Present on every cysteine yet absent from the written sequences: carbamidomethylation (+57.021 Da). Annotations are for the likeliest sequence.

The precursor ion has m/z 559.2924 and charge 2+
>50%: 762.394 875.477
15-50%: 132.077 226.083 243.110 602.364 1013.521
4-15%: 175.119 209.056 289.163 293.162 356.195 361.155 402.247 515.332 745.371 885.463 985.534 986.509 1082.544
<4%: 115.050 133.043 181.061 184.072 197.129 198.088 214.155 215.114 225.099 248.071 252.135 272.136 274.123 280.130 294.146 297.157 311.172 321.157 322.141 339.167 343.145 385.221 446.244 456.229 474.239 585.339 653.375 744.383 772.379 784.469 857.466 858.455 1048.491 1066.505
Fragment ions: imm(C(cam)) at 133.043, y1 at 175.119, a2 at 215.114, b2-18 at 225.099, b2-17 at 226.083, b2 at 243.110, int CS at 248.071, y2-17 at 272.136, int IC at 274.123, y2 at 289.163, b3-17 at 339.167, int ICS-18 at 343.145, b3 at 356.195, int ICS at 361.155, y3-17 at 385.221, y3 at 402.247, int ICSI at 474.239, y4 at 515.332, y5-17 at 585.339, y5 at 602.364, y6-18 at 744.383, y6-17 at 745.371, y6 at 762.394, y7-18 at 857.466, y7-17 at 858.455, y7 at 875.477, y8-18 at 985.534, y8-17 at 986.509
Likeliest peptide: NQICSIINR 0.99
Modifications: only the fixed ones | Chemical formula: C45H80N16O15S | Precursor error: -0.7 ppm | Share of listed intensity explained: 79% | Residues whose order the peaks leave open: N1-Q2

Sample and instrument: Sample conditions: organism: Cuerna striata; material: spermatostyles (pooled from several males); extract: SDS-PAGE gel slice, in-gel tryptic digest; fraction: gel slice 2. The enzyme used for digestion was trypsin. Recorded on Orbitrap Fusion Lumos.